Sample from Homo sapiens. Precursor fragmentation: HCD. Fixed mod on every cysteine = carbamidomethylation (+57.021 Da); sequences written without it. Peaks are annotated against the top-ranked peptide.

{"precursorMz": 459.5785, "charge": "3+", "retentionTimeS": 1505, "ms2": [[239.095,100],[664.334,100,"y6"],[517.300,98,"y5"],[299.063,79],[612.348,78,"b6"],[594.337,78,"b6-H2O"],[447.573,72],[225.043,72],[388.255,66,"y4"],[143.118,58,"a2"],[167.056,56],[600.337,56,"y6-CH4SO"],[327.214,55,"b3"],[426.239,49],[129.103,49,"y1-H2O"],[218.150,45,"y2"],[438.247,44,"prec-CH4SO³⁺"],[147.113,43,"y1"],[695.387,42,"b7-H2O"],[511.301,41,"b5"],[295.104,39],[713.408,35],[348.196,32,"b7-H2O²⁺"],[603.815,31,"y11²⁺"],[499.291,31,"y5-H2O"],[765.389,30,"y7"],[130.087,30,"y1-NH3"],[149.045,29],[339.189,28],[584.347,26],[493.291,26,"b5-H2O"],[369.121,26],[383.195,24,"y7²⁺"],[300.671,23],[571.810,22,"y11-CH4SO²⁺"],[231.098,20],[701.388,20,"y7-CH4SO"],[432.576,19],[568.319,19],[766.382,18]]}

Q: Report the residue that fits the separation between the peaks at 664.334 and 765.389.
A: The distance between the peaks is 101.055, which fits the residue mass of threonine (T), 101.048.

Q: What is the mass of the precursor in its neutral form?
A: 1375.714 Da, calculated as (m/z − 1.00728) × 3.

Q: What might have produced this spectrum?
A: GIRPSTTM(+15.99)EGLAK [0.99]

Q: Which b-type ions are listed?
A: b3, b5 and b6.

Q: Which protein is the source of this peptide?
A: 3-ketoacyl-CoA thiolase, peroxisomal (ACAA1, P09110), residues 247 to 259.

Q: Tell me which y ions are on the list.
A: y1, y2, y4, y5, y6, y7 and y11.